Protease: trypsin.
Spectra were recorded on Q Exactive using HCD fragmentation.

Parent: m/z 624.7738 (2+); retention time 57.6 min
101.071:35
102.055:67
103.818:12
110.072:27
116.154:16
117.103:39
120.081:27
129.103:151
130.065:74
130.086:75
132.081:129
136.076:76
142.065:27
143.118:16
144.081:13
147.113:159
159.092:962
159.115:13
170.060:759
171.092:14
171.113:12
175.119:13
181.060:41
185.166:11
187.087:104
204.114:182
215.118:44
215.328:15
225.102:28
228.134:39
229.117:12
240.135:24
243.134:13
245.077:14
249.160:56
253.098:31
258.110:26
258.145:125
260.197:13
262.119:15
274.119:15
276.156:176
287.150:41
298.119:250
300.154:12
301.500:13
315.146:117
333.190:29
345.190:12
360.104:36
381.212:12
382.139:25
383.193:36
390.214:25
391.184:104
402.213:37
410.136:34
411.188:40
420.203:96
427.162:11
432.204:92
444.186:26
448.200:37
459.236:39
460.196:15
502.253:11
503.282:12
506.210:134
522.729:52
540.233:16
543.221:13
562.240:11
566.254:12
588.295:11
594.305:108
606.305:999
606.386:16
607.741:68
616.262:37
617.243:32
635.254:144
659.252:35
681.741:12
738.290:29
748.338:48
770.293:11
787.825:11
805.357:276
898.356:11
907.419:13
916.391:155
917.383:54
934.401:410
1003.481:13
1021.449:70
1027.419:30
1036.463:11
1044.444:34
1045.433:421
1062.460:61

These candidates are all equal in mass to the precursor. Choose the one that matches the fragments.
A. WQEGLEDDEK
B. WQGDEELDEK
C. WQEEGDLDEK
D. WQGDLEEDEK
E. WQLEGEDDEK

Selected: A, WQEGLEDDEK. Match counts for b and y ions: 11 for A, 6 for B, 8 for C, 6 for D and 8 for E.

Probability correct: 0.99
Explained peaks: 147.113 -> y1, 276.156 -> y2, 391.184 -> y3, 506.210 -> y4, 635.254 -> y5, 748.338 -> y6, 805.357 -> y7, 934.401 -> y8, 1062.460 -> y9, 315.146 -> b2, 444.186 -> b3, 129.103 -> y1-H2O, 130.086 -> y1-NH3, 258.145 -> y2-H2O, 617.243 -> y5-H2O, 916.391 -> y8-H2O, 917.383 -> y8-NH3, 1044.444 -> y9-H2O, 1045.433 -> y9-NH3, 522.729 -> y9-H2O 2+, 298.119 -> b2-NH3, 427.162 -> b3-NH3, 287.150 -> a2, 616.262 -> precursor-NH3 2+, 143.118 -> int GL-CO, 171.113 -> int GL, 243.134 -> int LE, 245.077 -> int ED, 258.110 -> int QE, 300.154 -> int EGL, 360.104 -> int EDD, 101.071 -> Q immonium, 102.055 -> E immonium, 159.092 -> W immonium